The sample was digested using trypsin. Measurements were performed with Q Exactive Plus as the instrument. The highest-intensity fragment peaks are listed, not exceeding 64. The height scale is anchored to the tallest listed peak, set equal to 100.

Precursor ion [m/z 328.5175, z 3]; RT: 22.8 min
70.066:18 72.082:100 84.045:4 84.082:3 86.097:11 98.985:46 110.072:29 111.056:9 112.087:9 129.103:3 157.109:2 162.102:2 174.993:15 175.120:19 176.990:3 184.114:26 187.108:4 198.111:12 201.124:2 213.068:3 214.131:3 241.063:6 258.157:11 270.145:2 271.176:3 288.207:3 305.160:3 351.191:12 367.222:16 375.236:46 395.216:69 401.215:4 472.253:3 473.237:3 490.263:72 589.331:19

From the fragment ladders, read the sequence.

Converting the precursor at m/z 328.5175 (3+) to neutral mass gives 982.531 Da.

The y ladder begins at 19.018 (water plus a proton) and is read from the C-terminus:
y1 175.120: +156.102 = R
y2 288.207: +113.087 = L/I
y3 375.236: +87.029 = S
y4 490.263: +115.027 = D
y5 589.331: +99.068 = V
The gap from the last y ion to the whole peptide (MH+) is 394.21, which corresponds to a stretch of undetermined residues

Stepping through the b ions from the N-terminus, beginning from a proton (1.007):
b2 258.157: +257.150 = a gap (could be E + K, or R + T, in either order)
b3 395.216: +137.059 = H

Sequence with mass gaps: [257.150]HVDSLR. L stands for leucine or isoleucine, which have the same mass.

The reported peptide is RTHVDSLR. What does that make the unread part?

257.150 = RT (calculated 257.149)
The whole peptide comes to 982.531 Da, against 982.531 measured.

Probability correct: 99%
Fragment ions: imm(V) at 72.082, imm(L/I) at 86.097, imm(H) at 110.072, imm(R-NH3) at 112.087, y1-H2O+ at 157.109, y1+ at 175.120, b3++ at 198.111, int SL at 201.124, b2+ at 258.157, y2-NH3+ at 271.176, y2+ at 288.207, b5++ at 305.160, a3+ at 367.222, y3+ at 375.236, b3+ at 395.216, y4-H2O+ at 472.253, y4-NH3+ at 473.237, y4+ at 490.263, y5+ at 589.331